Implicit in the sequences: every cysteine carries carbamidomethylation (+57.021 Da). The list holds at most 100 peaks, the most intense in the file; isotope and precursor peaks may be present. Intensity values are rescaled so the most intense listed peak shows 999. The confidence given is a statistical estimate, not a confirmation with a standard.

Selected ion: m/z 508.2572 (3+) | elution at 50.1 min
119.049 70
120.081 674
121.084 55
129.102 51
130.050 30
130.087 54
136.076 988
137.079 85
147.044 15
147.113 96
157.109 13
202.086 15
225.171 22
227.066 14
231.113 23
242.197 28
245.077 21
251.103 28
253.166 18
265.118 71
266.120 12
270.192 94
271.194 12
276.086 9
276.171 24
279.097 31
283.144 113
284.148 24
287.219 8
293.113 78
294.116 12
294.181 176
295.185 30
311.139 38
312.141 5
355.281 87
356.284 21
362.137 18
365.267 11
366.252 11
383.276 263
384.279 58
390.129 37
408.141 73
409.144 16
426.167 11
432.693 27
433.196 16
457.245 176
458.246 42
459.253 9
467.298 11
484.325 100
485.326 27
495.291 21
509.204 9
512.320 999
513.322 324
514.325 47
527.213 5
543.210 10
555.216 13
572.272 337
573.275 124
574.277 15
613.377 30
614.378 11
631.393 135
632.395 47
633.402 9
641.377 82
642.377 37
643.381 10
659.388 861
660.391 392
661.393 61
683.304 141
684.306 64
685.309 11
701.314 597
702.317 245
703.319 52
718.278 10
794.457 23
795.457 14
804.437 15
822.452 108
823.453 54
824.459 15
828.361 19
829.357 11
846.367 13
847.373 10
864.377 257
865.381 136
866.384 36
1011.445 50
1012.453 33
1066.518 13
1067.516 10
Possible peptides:
- RLIEFYEDYFK (prob. 0.99)
Monoisotopic mass: 1521.7504 Da
Error: -0.4 ppm
Backbone bonds with an ion: 9 of 10
From protein: Thyrotropin-releasing hormone-degrading ectoenzyme (TRHDE, Q9UKU6)
Species: Homo sapiens
Residues whose order the peaks leave open: R1-L2
Matched peaks:
m/z 120.081: immonium F
m/z 121.084: immonium F isotope
m/z 129.102: y1-H2O
m/z 130.087: y1-NH3
m/z 136.076: immonium Y
m/z 137.079: immonium Y isotope
m/z 147.113: y1
m/z 227.066: internal-ED-H2O
m/z 242.197: a2
m/z 245.077: internal-ED
m/z 251.103: internal-DY-CO
m/z 253.166: b2-NH3
m/z 265.118: internal-YE-CO
m/z 266.120: internal-YE-CO isotope
m/z 270.192: b2
m/z 271.194: b2 isotope
m/z 276.171: y2-H2O
m/z 279.097: internal-DY
m/z 283.144: internal-FY-CO
m/z 284.148: internal-FY-CO isotope
m/z 293.113: internal-YE
m/z 294.116: internal-YE isotope
m/z 294.181: y2
m/z 295.185: y2 isotope
m/z 311.139: internal-FY
m/z 312.141: internal-FY isotope
m/z 355.281: a3
m/z 356.284: a3 isotope
m/z 365.267: b3-H2O
m/z 366.252: b3-NH3
m/z 383.276: b3
m/z 384.279: b3 isotope
m/z 390.129: internal-YED-H2O
m/z 408.141: internal-YED
m/z 409.144: internal-YED isotope
m/z 426.167: internal-DYF
m/z 432.693: y6^2+
m/z 433.196: y6^2+ isotope
m/z 457.245: y3
m/z 458.246: y3 isotope
m/z 459.253: y3 2nd isotope
m/z 484.325: a4
m/z 485.326: a4 isotope
m/z 495.291: b4-NH3
m/z 512.320: b4
m/z 513.322: b4 isotope
m/z 514.325: b4 2nd isotope
m/z 572.272: y4
m/z 573.275: y4 isotope
m/z 574.277: y4 2nd isotope
m/z 631.393: a5
m/z 632.395: a5 isotope
m/z 633.402: a5 2nd isotope
m/z 641.377: b5-H2O
m/z 642.377: b5-H2O isotope
m/z 643.381: b5-H2O 2nd isotope
m/z 659.388: b5
m/z 660.391: b5 isotope
m/z 661.393: b5 2nd isotope
m/z 683.304: y5-H2O
m/z 684.306: y5-H2O isotope
m/z 685.309: y5-H2O 2nd isotope
m/z 701.314: y5
m/z 702.317: y5 isotope
m/z 703.319: y5 2nd isotope
m/z 794.457: a6
m/z 795.457: a6 isotope
m/z 804.437: b6-H2O
m/z 822.452: b6
m/z 823.453: b6 isotope
m/z 824.459: b6 2nd isotope
m/z 846.367: y6-H2O
m/z 847.373: y6-H2O isotope
m/z 864.377: y6
m/z 865.381: y6 isotope
m/z 866.384: y6 2nd isotope
m/z 1011.445: y7
m/z 1012.453: y7 isotope
m/z 1066.518: b8
m/z 1067.516: b8 isotope

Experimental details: Sample: Homo sapiens. Digestion: trypsin. Frag. method: HCD.